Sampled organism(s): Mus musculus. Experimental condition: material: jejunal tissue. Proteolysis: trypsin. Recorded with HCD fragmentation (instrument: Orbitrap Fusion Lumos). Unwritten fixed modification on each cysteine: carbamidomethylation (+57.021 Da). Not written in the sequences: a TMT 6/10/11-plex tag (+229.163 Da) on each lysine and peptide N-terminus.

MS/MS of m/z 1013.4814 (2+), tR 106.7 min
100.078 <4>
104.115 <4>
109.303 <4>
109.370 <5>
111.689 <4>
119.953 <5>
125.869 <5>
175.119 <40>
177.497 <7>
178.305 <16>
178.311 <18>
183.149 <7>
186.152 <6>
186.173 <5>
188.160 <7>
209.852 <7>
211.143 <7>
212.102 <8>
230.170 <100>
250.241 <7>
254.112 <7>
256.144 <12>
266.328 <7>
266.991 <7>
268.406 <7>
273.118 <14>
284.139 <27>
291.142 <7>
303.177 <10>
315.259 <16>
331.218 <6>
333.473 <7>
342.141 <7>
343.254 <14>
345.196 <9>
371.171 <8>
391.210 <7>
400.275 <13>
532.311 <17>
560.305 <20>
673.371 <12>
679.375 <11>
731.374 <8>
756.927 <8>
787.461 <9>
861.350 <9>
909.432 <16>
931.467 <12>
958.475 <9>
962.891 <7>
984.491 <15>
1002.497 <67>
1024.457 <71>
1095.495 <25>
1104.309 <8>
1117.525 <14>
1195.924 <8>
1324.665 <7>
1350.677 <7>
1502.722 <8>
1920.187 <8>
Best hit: LGCFSDDAPWSGTLDR
Probability: 90%
Not ruled out: -
PTMs: only the fixed ones
Formula: C85[13C]4H133N22[15N]O29S
Explained intensity: 61%
Backbone bonds with an ion: 7 of 15
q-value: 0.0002
Neutral mass: 2024.948 Da
Stretches of unproven order: F4-D6, P9-D15
Assigned peaks: 175.119 (y1+), 230.170 (intact tag), 256.144 (int(PW-CO)), 273.118 (y2-NH3+), 284.139 (int(PW)), 315.259 (a1+), 343.254 (b1+), 371.171 (int(PWS)), 400.275 (b2+), 532.311 (a3+), 560.305 (b3+), 909.432 (b6+), 931.467 (y8+), 984.491 (y9-H2O+), 1002.497 (y9+), 1024.457 (b7+), 1095.495 (b8+), 1117.525 (y10+)